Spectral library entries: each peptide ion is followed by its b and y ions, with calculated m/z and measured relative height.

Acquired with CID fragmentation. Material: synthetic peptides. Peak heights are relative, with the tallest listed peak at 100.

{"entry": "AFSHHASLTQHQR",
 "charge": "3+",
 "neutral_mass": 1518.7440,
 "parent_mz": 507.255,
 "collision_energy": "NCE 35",
 "MZ": [152.092, 175.119, 219.113, 220.622, 222.106, 303.178, 306.145, 326.154, 335.175, 369.670, 391.717, 426.212, 440.236, 443.204, 470.752, 476.735, 539.281, 540.765, 568.295, 580.263, 607.810, 609.294, 651.300, 651.327, 669.343, 673.323, 724.861, 738.332, 782.427, 851.416, 869.459, 940.496, 952.464, 1077.555, 1080.522],
 "i": [0.4, 8.4, 9.4, 3.5, 2.1, 16.6, 2.4, 5.0, 12.1, 3.9, 5.6, 23.0, 34.0, 22.2, 32.2, 28.7, 44.4, 17.1, 23.5, 8.8, 24.0, 17.2, 100.0, 100.0, 20.4, 12.9, 5.6, 4.6, 3.1, 5.1, 5.9, 2.7, 1.4, 1.5, 2.4],
 "annotation": ["y2++", "y1", "b2", "y3++", "b4++", "y2", "b3", "b6++", "y5++", "b7++", "y6++", "b8++", "y3", "b4", "y8++", "b9++", "y9++", "b10++", "y4", "b5", "y10++", "b11++", "b6", "y11++", "y5", "b12++", "y12++", "b7", "y6", "b8", "y7", "y8", "b9", "y9", "b10"]}

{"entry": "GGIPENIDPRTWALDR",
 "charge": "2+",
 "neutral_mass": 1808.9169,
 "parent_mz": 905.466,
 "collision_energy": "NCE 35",
 "MZ": [290.146, 325.187, 403.230, 454.230, 474.267, 507.778, 525.272, 565.291, 568.273, 575.796, 621.833, 660.346, 678.855, 681.357, 704.354, 743.376, 761.394, 791.902, 796.384, 818.410, 848.444, 893.436, 917.495, 1014.548, 1049.537, 1129.575, 1150.585, 1242.659, 1336.664, 1356.702, 1407.702, 1485.745, 1520.786, 1582.797, 1635.812, 1752.903],
 "i": [0.2, 0.2, 0.5, 4.5, 3.0, 45.3, 0.6, 0.7, 3.6, 0.5, 0.8, 2.8, 10.0, 5.8, 3.7, 2.7, 9.7, 9.3, 47.7, 3.5, 4.3, 6.8, 0.5, 100.0, 2.6, 2.0, 1.4, 0.8, 0.9, 0.2, 0.5, 0.3, 0.8, 0.4, 11.1, 0.1],
 "annotation": ["y2", "b4", "y3", "b5", "y4", "y8++", "b10++", "y9++", "b6", "b11++", "y10++", "y5", "y11++", "b7", "b13++", "y12++", "y6", "y13++", "b8", "b15++", "y14++", "b9", "y7", "y8", "b10", "y9", "b11", "y10", "b12", "y11", "b13", "y12", "b14", "y13", "b15", "y15"]}

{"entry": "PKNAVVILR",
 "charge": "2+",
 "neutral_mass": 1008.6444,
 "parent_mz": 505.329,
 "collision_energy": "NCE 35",
 "MZ": [175.119, 206.121, 226.155, 250.681, 255.655, 288.203, 300.216, 305.190, 340.198, 401.287, 411.235, 418.274, 456.803, 500.355, 510.303, 599.424, 609.372, 670.461, 722.456, 784.504, 835.540, 912.599],
 "i": [3.3, 0.1, 23.5, 0.1, 0.2, 3.1, 0.2, 0.2, 7.4, 8.0, 7.6, 0.4, 23.7, 16.8, 1.5, 23.7, 6.1, 22.8, 3.6, 100.0, 4.3, 3.0],
 "annotation": ["y1", "b4++", "b2", "y4++", "b5++", "y2", "y5++", "b6++", "b3", "y3", "b4", "b8++", "y8++", "y4", "b5", "y5", "b6", "y6", "b7", "y7", "b8", "y8"]}

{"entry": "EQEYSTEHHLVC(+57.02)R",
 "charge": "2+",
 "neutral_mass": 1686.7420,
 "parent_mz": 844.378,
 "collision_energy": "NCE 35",
 "MZ": [258.108, 335.150, 387.151, 411.214, 434.218, 526.259, 547.302, 550.214, 571.231, 637.246, 651.306, 684.361, 715.828, 738.294, 757.322, 821.420, 867.337, 950.463, 1004.396, 1051.510, 1138.542, 1141.454, 1254.539, 1301.606, 1353.607, 1430.648, 1513.638],
 "i": [5.3, 15.8, 3.4, 10.8, 35.7, 3.9, 57.8, 1.7, 1.7, 0.7, 51.4, 96.0, 27.0, 5.4, 7.0, 100.0, 4.1, 21.9, 24.1, 34.1, 49.5, 28.2, 41.8, 17.8, 23.7, 8.6, 6.5],
 "annotation": ["b2", "y2", "b3", "y6++", "y3", "y8++", "y4", "b4", "b9++", "b5", "y10++", "y5", "y11++", "b6", "b12++", "y6", "b7", "y7", "b8", "y8", "y9", "b9", "b10", "y10", "b11", "y11", "b12"]}

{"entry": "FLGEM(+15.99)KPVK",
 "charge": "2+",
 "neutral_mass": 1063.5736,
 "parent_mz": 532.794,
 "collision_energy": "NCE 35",
 "MZ": [246.181, 261.160, 309.686, 318.181, 343.234, 361.681, 374.207, 402.718, 410.207, 447.224, 459.260, 459.741, 471.329, 594.259, 618.364, 722.354, 747.407, 804.428, 819.407, 917.512, 918.475],
 "i": [1.0, 15.7, 1.7, 3.3, 9.0, 0.2, 0.2, 39.1, 0.1, 4.3, 25.1, 25.1, 3.1, 2.1, 12.9, 5.3, 5.0, 100.0, 0.5, 2.6, 13.6],
 "annotation": ["y2", "b2", "y5++", "b3", "y3", "b6++", "y6++", "y7++", "b7++", "b4", "y8++", "b8++", "y4", "b5", "y5", "b6", "y6", "y7", "b7", "y8", "b8"]}

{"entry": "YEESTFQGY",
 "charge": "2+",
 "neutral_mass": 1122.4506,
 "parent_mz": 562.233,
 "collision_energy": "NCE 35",
 "MZ": [182.081, 239.103, 293.113, 367.161, 422.156, 509.188, 514.230, 610.235, 615.277, 702.309, 757.304, 831.352, 885.362, 942.384, 960.395],
 "i": [16.5, 58.6, 9.3, 48.5, 18.2, 67.2, 89.6, 72.8, 29.3, 21.6, 52.1, 3.5, 100.0, 26.0, 1.3],
 "annotation": ["y1", "y2", "b2", "y3", "b3", "b4", "y4", "b5", "y5", "y6", "b6", "y7", "b7", "b8", "y8"]}

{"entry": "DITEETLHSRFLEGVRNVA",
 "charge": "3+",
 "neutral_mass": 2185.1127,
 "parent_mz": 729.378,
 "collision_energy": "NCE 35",
 "MZ": [229.118, 230.137, 303.166, 308.182, 330.166, 429.246, 459.209, 459.267, 470.225, 513.741, 558.336, 580.830, 588.251, 615.357, 624.346, 665.325, 689.299, 692.876, 721.867, 744.400, 749.418, 786.389, 799.942, 802.383, 814.899, 857.484, 864.434, 864.463, 928.984, 939.442, 942.484, 979.508, 999.506, 1004.552, 1026.474, 1049.040, 1160.653, 1182.575, 1247.686, 1329.643, 1384.744, 1442.727, 1571.770],
 "i": [1.8, 0.2, 0.1, 0.1, 1.6, 0.3, 2.1, 2.1, 0.3, 0.3, 1.9, 5.2, 1.4, 12.5, 15.0, 5.6, 2.6, 28.2, 0.7, 9.1, 14.4, 12.0, 33.4, 2.3, 2.4, 4.4, 42.7, 42.7, 34.1, 4.4, 2.1, 100.0, 2.4, 3.9, 1.8, 1.3, 0.1, 0.2, 0.1, 0.1, 0.1, 0.1, 0.1],
 "annotation": ["b2", "y4++", "y3", "y6++", "b3", "y8++", "b4", "y4", "b8++", "b9++", "y5", "y10++", "b5", "y6", "y11++", "b11++", "b6", "y12++", "b12++", "y7", "y13++", "b13++", "y14++", "b7", "b14++", "y8", "b15++", "y15++", "y16++", "b8", "b16++", "y17++", "b17++", "y9", "b9", "b18++", "y10", "b10", "y11", "b11", "y12", "b12", "b13"]}